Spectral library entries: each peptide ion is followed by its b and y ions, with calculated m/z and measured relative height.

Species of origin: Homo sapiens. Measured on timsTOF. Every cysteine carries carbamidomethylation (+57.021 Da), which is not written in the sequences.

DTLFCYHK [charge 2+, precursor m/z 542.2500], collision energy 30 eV
284.172	17	y2
330.166	12	b3
447.235	27	y3
477.234	11	b4
607.266	63	y4
754.334	100	y5
800.328	9	b6
867.418	19	y6
937.387	9	b7
968.466	4	y7

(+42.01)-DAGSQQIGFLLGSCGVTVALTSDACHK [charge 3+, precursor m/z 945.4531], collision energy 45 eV
501.194	55	b5
944.966	44	y18^2+
946.427	100	b9
1002.467	16	y9
1047.011	51	y20^2+
1167.583	35	y22^2+
1202.583	46	y11
1344.623	34	b26^2+

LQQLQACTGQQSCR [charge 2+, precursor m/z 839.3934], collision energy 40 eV
370.208	100	b3
483.293	74	b4
550.240	58	y4
611.351	51	b5
682.388	53	b6
735.320	39	y6
836.368	60	y7
996.399	26	y8
1067.436	40	y9
1195.494	36	y10